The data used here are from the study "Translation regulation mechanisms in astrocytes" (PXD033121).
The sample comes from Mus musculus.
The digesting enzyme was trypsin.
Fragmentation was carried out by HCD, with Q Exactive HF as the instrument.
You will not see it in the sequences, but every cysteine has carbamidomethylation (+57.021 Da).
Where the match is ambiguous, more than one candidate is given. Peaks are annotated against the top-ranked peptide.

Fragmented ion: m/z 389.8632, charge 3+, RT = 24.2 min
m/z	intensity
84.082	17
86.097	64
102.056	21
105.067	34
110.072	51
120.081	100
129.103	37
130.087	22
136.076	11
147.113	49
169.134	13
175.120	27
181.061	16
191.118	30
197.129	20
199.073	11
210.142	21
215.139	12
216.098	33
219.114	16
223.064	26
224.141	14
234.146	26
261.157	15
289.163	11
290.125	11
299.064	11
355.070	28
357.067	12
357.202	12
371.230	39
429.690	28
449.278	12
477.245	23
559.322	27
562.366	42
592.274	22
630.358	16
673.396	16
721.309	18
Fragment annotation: y1 at 175.120, y2 at 289.163, y4 at 477.245, y5 at 592.274, y6 at 721.309, y7^2 at 429.690, b2 at 197.129, b4^2 at 224.141, a2 at 169.134, imm. L/I at 86.097, imm. E at 102.056, imm. H at 110.072
ID: [Delta:H(2)C(2)]-LGIHEDSTNR
Assignment confidence: leaning, 80%
Precursor neutral mass: 1166.568 Da